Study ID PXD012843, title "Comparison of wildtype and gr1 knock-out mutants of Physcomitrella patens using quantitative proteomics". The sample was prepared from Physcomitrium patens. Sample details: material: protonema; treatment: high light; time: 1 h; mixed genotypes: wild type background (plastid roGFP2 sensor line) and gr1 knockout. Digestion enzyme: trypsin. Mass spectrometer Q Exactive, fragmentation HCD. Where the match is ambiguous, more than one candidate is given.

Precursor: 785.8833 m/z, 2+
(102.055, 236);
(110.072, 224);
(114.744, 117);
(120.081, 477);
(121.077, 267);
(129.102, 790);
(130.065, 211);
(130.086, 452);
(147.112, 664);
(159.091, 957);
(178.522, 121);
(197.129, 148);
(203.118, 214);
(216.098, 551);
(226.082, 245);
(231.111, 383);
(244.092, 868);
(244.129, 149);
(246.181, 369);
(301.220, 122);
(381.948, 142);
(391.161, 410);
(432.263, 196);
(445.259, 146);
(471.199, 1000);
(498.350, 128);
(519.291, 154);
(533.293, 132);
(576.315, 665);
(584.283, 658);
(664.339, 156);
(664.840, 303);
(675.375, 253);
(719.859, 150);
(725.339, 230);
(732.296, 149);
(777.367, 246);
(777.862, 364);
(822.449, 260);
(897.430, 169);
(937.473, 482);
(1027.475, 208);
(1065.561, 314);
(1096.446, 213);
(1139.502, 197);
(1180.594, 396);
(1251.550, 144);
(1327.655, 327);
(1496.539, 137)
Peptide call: NEFDKDFVGSWVK
Confidence: firm
Close rivals: n/a
Modifications: none | Calculated monoisotopic mass: 1569.7464 Da | Share of listed intensity explained: 67% | Protein: Carbonic anhydrase (LOC112284757, A0A2K1KBP3) | Position in protein: 208-220 | Species: Physcomitrium patens | Measured neutral mass: 1569.752 Da | Peptide ends: one end was not made by the enzyme
Assignments: imm(E) (102.055) | imm(F) (120.081) | y1-H2O (129.102) | y1-NH3 (130.086) | y1 (147.112) | imm(W) (159.091) | a2 (216.098) | b2-H2O (226.082) | b2 (244.092) | internal-DK (244.129) | y2 (246.181) | b3 (391.161) | y3 (432.263) | y4 (519.291) | y9^2+ (533.293) | y5 (576.315) | y11^2+ (664.339) | y6 (675.375) | y12-H2O^2+ (719.859) | b6-NH3 (732.296) | parent-NH3^2+ (777.367) | parent-NH3^2+ isotope (777.862) | y7 (822.449) | y8 (937.473) | y9 (1065.561) | b10 (1139.502) | y10 (1180.594) | y11 (1327.655)